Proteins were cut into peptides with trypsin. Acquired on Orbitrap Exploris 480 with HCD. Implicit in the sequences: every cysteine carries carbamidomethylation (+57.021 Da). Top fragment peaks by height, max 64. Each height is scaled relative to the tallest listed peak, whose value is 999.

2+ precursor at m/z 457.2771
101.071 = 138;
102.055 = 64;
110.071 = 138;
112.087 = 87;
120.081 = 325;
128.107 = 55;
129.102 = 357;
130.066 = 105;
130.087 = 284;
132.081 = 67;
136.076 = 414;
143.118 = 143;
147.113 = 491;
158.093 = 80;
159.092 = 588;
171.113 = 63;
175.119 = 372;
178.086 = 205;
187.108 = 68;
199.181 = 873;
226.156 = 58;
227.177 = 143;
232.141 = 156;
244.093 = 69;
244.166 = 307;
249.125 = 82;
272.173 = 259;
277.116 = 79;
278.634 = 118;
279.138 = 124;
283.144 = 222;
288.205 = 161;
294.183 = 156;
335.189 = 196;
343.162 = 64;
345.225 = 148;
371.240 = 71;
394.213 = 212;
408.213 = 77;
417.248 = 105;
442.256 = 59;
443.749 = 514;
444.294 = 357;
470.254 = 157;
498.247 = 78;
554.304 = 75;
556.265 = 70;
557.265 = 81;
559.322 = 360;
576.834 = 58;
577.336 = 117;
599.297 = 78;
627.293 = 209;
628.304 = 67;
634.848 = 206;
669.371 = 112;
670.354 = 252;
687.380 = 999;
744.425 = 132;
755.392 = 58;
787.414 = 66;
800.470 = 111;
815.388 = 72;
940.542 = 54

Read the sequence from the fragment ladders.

The precursor m/z of 457.2771 at charge 2+ translates to a neutral mass of 912.540 Da.

y-ion series, C-terminus onward, starting at 19.018 (water plus a proton):
y1 175.119: +156.101 = R
y2 232.141: +57.022 = G
y3 345.225: +113.084 = L/I
y4 444.294: +99.069 = V
y5 559.322: +115.028 = D
y6 687.380: +128.058 = Q
y7 800.470: +113.090 = L/I
What remains between the final y ion and the whole peptide (MH+)? 113.08 = L/I

The spectrum is assigned to LIQDVLGR, calculated mass 912.539 Da. Caveat: nothing in these steps tells L from I.

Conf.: confident
Peaks accounted for: y1 175.119, y2 232.141, y3 345.225, y4 444.294, y5 559.322, y6 687.380, y7 800.470, b2 227.177, y1-NH3 158.093, y6-H2O 669.371, y6-NH3 670.354, y6-H2O^2 335.189, a2 199.181, int QDV 343.162, imm Q 101.071, imm R-NH3 112.087